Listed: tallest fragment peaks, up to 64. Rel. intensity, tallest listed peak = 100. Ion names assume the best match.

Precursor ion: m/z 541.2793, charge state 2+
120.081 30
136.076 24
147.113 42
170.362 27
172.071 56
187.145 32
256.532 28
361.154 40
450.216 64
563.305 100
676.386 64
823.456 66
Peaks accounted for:
m/z 120.08: immonium F
m/z 147.11: y1
m/z 172.07: b2
m/z 450.22: y4
m/z 563.31: y5
m/z 676.39: y6
m/z 823.46: y7
Call: GNSFILSSEK
Estimated confidence: high
Lower-ranked matches: none
Modified residues: none
Mass error: -1.0 ppm
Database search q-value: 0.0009
Measured neutral mass: 1080.544 Da
Order taken from the database: G1-N2, S7-E9

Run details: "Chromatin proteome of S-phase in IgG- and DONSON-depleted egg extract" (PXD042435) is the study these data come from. The biological material was derived from Xenopus laevis. The sample: material: egg extract replicating chromatin; fraction: band 06. The digesting enzyme was trypsin. The spectra were recorded on Orbitrap Fusion Lumos.